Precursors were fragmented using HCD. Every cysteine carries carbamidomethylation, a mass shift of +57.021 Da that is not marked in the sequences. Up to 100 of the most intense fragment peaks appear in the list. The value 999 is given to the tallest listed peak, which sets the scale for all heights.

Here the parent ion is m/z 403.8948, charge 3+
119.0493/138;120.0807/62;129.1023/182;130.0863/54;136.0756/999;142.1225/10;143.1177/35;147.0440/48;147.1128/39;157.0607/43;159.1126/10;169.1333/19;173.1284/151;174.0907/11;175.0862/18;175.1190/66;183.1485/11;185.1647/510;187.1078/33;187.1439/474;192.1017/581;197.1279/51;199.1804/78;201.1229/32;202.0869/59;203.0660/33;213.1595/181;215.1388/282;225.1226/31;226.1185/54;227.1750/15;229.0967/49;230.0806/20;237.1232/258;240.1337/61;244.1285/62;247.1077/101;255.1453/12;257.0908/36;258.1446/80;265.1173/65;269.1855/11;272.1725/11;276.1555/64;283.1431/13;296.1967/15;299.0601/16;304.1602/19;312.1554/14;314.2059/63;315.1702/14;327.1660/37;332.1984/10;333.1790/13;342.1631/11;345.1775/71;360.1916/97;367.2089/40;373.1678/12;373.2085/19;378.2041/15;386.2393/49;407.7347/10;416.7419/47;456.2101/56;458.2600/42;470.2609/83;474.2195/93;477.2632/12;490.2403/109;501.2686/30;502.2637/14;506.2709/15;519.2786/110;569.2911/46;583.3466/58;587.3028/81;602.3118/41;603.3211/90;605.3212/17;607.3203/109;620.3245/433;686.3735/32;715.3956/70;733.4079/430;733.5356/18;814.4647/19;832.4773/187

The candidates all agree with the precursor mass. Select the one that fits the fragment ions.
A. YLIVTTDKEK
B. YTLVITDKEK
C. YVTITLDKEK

Option B.

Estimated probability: 99%
Peak labels:
mz,ion
136.0756,Imm-Y
185.1647,LV-28 internal
187.1439,TL-28 internal
620.3245,y5
733.4079,y6
215.1388,TL internal
237.1232,a2
832.4773,y7
129.1023,y1-18
213.1595,LV internal
519.2786,y4
247.1077,b2-18
360.1916,b3-18
474.2195,TDKE internal
258.1446,y2-18
345.1775,TDK internal
715.3956,y6-18
265.1173,b2
276.1555,y2
314.2059,TLV internal
244.1285,DK internal
130.0863,y1-17
197.1279,TL-18 internal
386.2393,y3-18
416.7419,y7(2+)
458.2600,ITDK internal
602.3118,y5-18
367.2089,y6(2+)
147.1128,y1
327.1660,TDK-18 internal
501.2686,y4-18
814.4647,y7-18
296.1967,TLV-18 internal
378.2041,b3
407.7347,y7-18(2+)